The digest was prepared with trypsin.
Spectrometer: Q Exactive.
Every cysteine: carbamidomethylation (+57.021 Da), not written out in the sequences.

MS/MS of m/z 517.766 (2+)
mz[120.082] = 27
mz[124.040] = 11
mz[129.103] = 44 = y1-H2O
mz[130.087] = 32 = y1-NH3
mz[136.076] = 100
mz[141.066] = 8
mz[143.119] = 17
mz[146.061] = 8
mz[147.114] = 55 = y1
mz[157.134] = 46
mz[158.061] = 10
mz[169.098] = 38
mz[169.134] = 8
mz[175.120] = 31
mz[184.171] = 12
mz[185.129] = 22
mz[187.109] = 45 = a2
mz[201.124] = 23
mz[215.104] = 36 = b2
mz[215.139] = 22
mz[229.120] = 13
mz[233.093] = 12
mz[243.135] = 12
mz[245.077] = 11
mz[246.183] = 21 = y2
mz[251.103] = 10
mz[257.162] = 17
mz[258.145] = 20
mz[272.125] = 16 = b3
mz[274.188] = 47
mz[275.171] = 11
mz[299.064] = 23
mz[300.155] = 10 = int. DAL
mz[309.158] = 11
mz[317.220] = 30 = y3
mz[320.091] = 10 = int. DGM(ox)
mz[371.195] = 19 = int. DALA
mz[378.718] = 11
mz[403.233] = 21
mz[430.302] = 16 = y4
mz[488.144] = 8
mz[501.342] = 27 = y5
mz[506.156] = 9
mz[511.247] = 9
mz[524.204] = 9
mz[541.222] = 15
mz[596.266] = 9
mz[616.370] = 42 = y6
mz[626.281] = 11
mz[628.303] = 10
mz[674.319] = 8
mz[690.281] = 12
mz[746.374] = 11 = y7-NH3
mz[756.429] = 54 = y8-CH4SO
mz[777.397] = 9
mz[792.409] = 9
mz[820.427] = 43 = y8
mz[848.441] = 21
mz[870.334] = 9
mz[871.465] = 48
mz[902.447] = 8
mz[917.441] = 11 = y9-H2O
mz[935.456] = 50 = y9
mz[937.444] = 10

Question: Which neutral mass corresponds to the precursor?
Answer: From (m/z − 1.00728) × 2 we get 1033.517 Da.

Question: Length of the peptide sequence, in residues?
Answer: 10 residues in total.

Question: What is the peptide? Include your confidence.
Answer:
1. VDGM(ox)DALAVK - 99%

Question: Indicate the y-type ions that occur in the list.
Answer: y1, y2, y3, y4, y5, y6, y8 and y9.

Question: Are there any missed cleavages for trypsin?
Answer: There are none.